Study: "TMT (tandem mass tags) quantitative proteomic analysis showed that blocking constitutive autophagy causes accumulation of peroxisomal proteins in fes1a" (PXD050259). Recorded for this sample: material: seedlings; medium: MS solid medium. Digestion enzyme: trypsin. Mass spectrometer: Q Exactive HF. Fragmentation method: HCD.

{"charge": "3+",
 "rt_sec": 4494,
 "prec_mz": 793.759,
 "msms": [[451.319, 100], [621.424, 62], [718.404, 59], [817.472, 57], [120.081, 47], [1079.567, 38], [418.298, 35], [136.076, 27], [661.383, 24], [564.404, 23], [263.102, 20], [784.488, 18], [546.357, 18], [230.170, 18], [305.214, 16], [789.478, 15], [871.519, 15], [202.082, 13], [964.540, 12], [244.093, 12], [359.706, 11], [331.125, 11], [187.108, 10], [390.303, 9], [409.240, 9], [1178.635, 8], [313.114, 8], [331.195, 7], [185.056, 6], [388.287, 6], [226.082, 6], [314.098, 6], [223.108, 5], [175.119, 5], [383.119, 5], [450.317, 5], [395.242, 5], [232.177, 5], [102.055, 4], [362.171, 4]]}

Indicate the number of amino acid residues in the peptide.
Residue count: 16.

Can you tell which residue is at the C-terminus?
It is lysine (K).

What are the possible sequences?
[+304.2071]-IQDGVFDVSNESYGIK[+304.2071]
Est. probability: 0.99

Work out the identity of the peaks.
y1 = 451.319 | y3 = 621.424 | b4 = 718.404 | b5 = 817.472 | Imm-F = 120.081 | b7 = 1079.567 | b1 = 418.298 | Imm-Y = 136.076 | b3 = 661.383 | y2 = 564.404 | internal FD = 263.102 | y4 = 784.488 | b2 = 546.357 | cleaved tag = 305.214 | a5 = 789.478 | y5 = 871.519 | internal SN = 202.082 | b6 = 964.540 | internal QD = 244.093 | internal SNE = 331.125 | internal VS = 187.108 | a1 = 390.303 | b8 = 1178.635 | internal SNE-H2O = 313.114 | Imm-E = 102.055 | internal VFD = 362.171

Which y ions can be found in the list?
y1, y2, y3, y4 and y5.

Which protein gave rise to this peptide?
Ras-related protein RABB1c (RABB1C, P92963), residues 171 to 186.